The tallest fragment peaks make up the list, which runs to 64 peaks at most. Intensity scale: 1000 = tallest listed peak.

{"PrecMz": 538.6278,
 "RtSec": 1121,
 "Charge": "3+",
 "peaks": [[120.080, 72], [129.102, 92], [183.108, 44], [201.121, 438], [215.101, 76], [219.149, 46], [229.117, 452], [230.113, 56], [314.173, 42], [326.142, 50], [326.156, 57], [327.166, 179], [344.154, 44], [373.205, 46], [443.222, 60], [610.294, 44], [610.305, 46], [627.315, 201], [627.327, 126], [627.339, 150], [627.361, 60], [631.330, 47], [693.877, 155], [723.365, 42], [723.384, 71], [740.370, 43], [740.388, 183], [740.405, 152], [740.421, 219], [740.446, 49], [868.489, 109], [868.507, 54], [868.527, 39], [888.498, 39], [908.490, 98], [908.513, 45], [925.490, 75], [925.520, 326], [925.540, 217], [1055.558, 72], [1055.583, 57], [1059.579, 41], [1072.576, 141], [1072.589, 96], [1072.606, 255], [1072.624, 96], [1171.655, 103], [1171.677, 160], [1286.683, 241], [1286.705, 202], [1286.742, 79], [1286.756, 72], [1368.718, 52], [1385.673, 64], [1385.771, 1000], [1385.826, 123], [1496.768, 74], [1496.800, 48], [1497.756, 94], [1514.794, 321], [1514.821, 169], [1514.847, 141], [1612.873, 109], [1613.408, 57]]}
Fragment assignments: {"imm. F": 120.080, "a(2)": 201.121, "int VD": 215.101, "b(2)": 229.117, "y(2)": 230.113, "int VDV": 314.173, "y(3)": 327.166, "y(6)-NH3": 610.294, "y(6)": 627.315, "y(7)-NH3": 723.384, "y(7)": 740.405, "y(8)": 868.507, "y(9)-NH3": 908.490, "y(9)": 925.520, "y(10)-NH3": 1055.558, "y(10)": 1072.589, "y(11)": 1171.655, "y(12)": 1286.683, "y(13)-NH3": 1368.718, "y(14)-NH3": 1497.756, "y(14)": 1514.794}
Call: VEVDVFGKLGRSPPN (99%)
Monoisotopic mass: 1612.8573 Da; Precursor mass error: +2.6 ppm; Backbone bonds with an ion: 11 of 14; From protein: Plexin-B2 (PLXNB2, O15031); Position in protein: 873-887

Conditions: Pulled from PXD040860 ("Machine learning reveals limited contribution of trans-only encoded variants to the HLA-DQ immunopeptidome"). The origin of the sample is Homo sapiens. The experiment did not involve protease digestion of the sample. The measurements were made on TripleTOF 5600.